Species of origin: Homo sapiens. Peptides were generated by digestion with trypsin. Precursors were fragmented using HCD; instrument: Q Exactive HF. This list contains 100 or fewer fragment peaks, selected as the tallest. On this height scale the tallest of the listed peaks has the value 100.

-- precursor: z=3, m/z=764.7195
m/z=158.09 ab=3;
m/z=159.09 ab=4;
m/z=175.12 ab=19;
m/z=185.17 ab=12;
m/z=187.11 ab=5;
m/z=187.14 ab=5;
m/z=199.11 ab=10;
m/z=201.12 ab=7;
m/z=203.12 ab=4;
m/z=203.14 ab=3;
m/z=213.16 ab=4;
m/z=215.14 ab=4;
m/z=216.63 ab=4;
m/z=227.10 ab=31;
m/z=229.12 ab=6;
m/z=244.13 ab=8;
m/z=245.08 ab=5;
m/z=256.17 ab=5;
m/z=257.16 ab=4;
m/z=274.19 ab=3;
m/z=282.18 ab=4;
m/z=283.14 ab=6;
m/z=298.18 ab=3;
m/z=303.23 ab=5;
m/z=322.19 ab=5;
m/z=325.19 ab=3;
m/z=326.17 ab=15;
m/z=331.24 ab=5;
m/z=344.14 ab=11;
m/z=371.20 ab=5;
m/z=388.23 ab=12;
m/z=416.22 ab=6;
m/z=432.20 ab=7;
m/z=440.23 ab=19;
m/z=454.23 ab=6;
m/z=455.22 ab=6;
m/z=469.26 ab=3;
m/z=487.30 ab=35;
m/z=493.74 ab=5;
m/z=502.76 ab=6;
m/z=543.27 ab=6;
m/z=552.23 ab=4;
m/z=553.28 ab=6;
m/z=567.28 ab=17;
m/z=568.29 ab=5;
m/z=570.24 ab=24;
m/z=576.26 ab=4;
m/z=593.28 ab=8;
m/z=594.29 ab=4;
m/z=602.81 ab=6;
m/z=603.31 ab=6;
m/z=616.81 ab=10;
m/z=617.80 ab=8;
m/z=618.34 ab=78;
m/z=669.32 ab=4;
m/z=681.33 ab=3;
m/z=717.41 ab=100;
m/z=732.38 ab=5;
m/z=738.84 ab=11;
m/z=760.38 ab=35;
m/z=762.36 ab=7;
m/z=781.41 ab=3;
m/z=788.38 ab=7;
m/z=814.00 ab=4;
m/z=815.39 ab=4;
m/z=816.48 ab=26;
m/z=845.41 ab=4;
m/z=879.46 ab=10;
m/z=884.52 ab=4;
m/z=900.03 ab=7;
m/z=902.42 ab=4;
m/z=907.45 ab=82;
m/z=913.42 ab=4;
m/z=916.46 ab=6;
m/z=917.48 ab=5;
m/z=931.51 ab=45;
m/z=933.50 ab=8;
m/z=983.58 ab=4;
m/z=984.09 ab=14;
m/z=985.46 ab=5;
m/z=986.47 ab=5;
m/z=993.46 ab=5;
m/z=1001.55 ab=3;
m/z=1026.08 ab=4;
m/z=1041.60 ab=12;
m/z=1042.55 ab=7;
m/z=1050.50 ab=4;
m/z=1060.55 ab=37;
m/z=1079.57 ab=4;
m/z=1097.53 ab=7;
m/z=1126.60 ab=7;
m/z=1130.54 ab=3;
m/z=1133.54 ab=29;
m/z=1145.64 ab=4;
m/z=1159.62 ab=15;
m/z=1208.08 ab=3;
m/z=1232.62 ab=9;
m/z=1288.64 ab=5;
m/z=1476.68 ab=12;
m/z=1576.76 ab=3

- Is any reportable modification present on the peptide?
  Yes - propionylation on K5.

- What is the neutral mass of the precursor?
  2291.137 Da, calculated as (m/z − 1.00728) × 3.

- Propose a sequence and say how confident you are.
  FYQHK[Propionyl]FPEVEDVVMVNVR
Certainty: 90%

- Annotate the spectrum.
  158.09 (y1-NH3), 175.12 (y1), 199.11 (internal PE-CO), 201.12 (internal EV-CO), 227.10 (internal PE), 229.12 (internal EV), 245.08 (internal ED), 257.16 (y2-NH3), 274.19 (y2), 283.14 (a2), 322.19 (internal HK[Propionyl]), 326.17 (internal PEV), 344.14 (internal VED), 371.20 (y3-NH3), 388.23 (y3), 454.23 (b6^2), 469.26 (internal HK[Propionyl]F), 487.30 (y4), 502.76 (b7^2), 567.28 (b8^2), 570.24 (internal PEVED), 576.26 (b4), 616.81 (b9^2), 618.34 (y5), 681.33 (b10^2), 717.41 (y6), 732.38 (a5), 738.84 (b11^2), 760.38 (b5), 788.38 (b12^2), 816.48 (y7), 879.46 (a6), 907.45 (b6), 931.51 (y8), 1060.55 (y9), 1133.54 (b8), 1159.62 (y10), 1232.62 (b9), 1476.68 (b11)

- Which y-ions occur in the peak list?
  y1, y2, y3, y4, y5, y6, y7, y8, y9 and y10.

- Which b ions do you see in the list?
  b4, b5, b6, b7, b8, b9, b10, b11 and b12.

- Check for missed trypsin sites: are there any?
  None.

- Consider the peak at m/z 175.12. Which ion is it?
  Ion y1 is the peak at m/z 175.12: the last residue (R), charge 1+.